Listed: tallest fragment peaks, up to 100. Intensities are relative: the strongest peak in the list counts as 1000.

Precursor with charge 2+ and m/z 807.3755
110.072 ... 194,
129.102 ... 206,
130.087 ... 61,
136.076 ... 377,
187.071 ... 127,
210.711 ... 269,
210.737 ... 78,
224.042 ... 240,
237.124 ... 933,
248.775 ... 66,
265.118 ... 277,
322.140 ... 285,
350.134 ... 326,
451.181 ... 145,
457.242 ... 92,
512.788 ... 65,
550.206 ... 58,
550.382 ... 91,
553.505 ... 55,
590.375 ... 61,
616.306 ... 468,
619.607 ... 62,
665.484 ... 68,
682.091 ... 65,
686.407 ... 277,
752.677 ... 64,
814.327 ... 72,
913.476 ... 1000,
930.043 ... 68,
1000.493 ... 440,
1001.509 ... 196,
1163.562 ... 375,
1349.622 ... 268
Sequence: TYGEYSPSLPQESR
Confidence: good
Alternative assignments: -
Mods: none
Monoisotopic mass: 1612.7369 Da
Intensity explained: 69%
Cleavages seen: 6 of 13
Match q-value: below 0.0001
Organism: Bacillus subtilis
Measured neutral mass: 1612.736 Da
Peak annotations: {"y5+": 616.31, "y8+": 913.48, "y8++": 457.24, "y9+": 1000.49, "y10+": 1163.56, "y12+": 1349.62, "b2+": 265.12, "b3+": 322.14, "b4+": 451.18, "a2+": 237.12, "internal GE": 187.07, "internal YGE": 350.13, "imm. Y": 136.08}

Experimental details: Biological source: Bacillus subtilis subsp. subtilis str. 168. Sample details: strain: 168. Digest: trypsin. The instrument used was Q Exactive.